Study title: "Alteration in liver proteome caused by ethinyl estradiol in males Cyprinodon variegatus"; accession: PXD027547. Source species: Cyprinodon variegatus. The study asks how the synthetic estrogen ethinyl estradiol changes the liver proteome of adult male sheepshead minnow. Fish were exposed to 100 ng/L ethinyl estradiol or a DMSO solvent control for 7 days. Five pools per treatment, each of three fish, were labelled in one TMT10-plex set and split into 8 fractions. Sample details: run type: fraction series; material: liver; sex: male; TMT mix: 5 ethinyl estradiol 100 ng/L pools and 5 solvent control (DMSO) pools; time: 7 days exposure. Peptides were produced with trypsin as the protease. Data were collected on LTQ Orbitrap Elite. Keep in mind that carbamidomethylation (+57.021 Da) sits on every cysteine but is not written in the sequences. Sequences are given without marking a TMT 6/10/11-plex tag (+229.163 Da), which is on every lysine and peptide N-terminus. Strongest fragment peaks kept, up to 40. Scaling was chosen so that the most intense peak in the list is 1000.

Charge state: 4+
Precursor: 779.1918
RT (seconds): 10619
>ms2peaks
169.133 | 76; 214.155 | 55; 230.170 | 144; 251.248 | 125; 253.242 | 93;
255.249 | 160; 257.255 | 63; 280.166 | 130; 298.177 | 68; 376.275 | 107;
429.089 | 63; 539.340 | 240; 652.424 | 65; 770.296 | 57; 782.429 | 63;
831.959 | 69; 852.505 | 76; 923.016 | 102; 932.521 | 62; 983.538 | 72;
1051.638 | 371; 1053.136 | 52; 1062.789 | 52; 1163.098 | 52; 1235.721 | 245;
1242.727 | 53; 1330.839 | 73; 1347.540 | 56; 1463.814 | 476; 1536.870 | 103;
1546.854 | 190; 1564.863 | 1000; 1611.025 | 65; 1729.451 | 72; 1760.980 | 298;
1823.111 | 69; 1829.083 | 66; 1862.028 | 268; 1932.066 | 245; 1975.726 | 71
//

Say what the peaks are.
y1 at 376.275, y2 at 539.340, y3 at 652.424, y5 at 852.505, y6 at 983.538, b5 at 1051.638, b7 at 1235.721, b9 at 1463.814, b10 at 1564.863, b12 at 1760.980, b13 at 1862.028, b10-H2O at 1546.854, a10 at 1536.870, internal TPV-H2O at 280.166, internal TPV at 298.177, intact tag at 230.170

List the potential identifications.
SMVFKPSPMTPVTAVVMAEIYK (99%)

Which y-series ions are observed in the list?
y1, y2, y3, y5 and y6.

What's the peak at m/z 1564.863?
m/z 1564.863 is b10: the first 10 residues (SMVFKPSPMT), charge 1+.